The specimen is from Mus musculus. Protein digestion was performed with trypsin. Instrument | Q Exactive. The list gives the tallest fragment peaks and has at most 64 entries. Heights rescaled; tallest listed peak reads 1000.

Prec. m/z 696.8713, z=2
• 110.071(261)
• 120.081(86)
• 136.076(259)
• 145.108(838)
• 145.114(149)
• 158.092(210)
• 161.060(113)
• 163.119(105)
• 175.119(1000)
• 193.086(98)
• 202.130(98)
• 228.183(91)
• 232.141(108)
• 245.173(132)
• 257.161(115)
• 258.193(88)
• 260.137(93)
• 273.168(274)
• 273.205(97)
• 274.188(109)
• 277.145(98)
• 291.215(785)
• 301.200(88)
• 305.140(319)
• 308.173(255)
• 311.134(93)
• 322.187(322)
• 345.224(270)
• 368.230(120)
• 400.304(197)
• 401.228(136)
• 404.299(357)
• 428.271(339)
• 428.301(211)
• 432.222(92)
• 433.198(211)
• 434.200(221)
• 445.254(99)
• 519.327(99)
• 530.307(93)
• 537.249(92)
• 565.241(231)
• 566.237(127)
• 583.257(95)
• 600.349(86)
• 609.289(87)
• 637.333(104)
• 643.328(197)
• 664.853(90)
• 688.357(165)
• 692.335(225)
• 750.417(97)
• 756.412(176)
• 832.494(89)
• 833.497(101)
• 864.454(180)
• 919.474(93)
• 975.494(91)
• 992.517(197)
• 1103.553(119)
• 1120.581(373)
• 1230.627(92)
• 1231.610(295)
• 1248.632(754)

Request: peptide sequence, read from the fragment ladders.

The 2+ precursor ion, m/z 696.8713, has neutral mass 1391.728 Da.

Starting from water plus a proton (19.018), the y series reads from the C-terminus:
y1 175.119: +156.101 = R
y2 274.188: +99.069 = V
y3 345.224: +71.036 = A
y5 637.333: +292.109 = a gap (could be E + Y, in either order)
y6 750.417: +113.084 = L/I
y7 864.454: +114.037 = N
y8 992.517: +128.063 = Q
y9 1120.581: +128.064 = Q
Mass difference, last y ion to MH+: 272.15 = Q with the terminal +144.10

From the N-terminus, the b series, with one proton (1.007) as its origin:
b1 273.168: +272.161 = Q with the terminal +144.10
b2 401.228: +128.060 = Q
b4 643.328: +242.100 = a gap (could be N + Q, in either order)
b5 756.412: +113.084 = L/I
b6 919.474: +163.062 = Y

Given the precursor mass, the b ion at 919.474 and the y ion at 345.224 break bonds that are 129.04 apart: E

The sequence assigned to this spectrum is [+144.1021]-QQQNLYEAVR, and its computed mass is 1391.728 Da. The masses do not tell L from I, so that choice is not read from the ladders.

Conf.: 0.99
Annotated peaks:
* 175.119 = y1 +R
* 274.188 = y2 +V
* 345.224 = y3 +A
* 637.333 = y5 +YE
* 750.417 = y6 +L
* 864.454 = y7 +N
* 992.517 = y8 +Q
* 1120.581 = y9 +Q
* 273.168 = b1 +[+144.1021]-Q
* 401.228 = b2 +Q
* 643.328 = b4 +QN
* 756.412 = b5 +L
* 919.474 = b6 +Y
* 158.092 = y1-17
* 257.161 = y2-17
* 975.494 = y8-17
* 1103.553 = y9-17
* 245.173 = a1
* 688.357 = prec-17^2
* 136.076 = immonium Y
* 145.108 = tag ion